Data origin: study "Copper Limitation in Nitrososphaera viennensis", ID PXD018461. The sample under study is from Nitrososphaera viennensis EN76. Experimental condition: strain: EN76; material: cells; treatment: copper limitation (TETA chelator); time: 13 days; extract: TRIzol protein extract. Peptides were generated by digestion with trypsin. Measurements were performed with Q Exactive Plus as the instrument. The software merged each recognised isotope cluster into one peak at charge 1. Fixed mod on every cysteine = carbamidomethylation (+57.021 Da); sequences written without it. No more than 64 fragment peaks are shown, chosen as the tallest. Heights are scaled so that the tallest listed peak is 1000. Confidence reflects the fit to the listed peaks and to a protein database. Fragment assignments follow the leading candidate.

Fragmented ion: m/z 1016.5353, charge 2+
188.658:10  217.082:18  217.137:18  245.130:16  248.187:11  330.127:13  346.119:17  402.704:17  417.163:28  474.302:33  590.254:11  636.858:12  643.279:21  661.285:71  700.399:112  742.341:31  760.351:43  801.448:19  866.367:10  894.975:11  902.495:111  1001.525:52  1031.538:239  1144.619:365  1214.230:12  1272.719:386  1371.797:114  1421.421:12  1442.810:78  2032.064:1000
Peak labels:
* 474.302 = y4
* 700.399 = y6
* 801.448 = y7
* 902.495 = y8
* 1031.538 = y9
* 1144.619 = y10
* 1272.719 = y11
* 636.858 = y11^2+
* 1371.797 = y12
* 1442.810 = y13
* 245.130 = b2
* 590.254 = b5
* 661.285 = b6
* 760.351 = b7
* 1001.525 = b9
* 643.279 = b6-H2O
* 742.341 = b7-H2O
* 217.137 = a2
* 2032.064 = prec
* 217.082 = internal-SE
* 330.127 = internal-EEA
* 417.163 = internal-SEEA
Interpretation: MLSEEAVKIETTPELVSR
Match probability: 99%
Runners-up: n/a
PTMs: none
Precursor error: +0.1 ppm
Matched intensity: 97%
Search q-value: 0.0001
Source protein: Aconitate hydratase (aco, A0A060HP07)
Residues: 1-18
Species: Nitrososphaera viennensis
Order not shown by the fragments: M1-L2, S3-E5, P13-E14, L15-R18